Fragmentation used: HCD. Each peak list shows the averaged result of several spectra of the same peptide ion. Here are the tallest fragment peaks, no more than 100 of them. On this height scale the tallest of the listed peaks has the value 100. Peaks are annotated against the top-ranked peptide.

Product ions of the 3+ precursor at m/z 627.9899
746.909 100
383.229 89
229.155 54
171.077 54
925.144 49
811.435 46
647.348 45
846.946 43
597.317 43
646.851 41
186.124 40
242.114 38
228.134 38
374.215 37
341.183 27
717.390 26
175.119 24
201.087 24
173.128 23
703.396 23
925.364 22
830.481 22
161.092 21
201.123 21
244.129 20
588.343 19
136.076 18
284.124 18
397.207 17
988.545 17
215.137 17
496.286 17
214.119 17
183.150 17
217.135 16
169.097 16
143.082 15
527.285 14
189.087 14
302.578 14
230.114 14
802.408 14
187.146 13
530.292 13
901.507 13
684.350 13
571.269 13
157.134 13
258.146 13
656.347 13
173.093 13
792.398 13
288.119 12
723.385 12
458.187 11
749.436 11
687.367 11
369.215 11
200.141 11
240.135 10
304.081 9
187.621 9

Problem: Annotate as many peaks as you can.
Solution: y1 +R = 175.12 | y3 +AQ = 374.22 | y5 +TL = 588.34 | y6 +E = 717.39 | y7 +L = 830.48 | y8 +A = 901.51 | y9 +S = 988.55 | y11^2 +VY[Carbamyl] = 647.35 | b2 +ST = 189.09 | b2-18 = 171.08 | b3-18 = 242.11 | b5-18 = 458.19 | b6-18 = 571.27 | a2 = 161.09 | int(AES) = 288.12 | immonium Y = 136.08

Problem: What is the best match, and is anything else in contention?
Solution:
* STAESIVY[Carbamyl]SALETLAQR, very high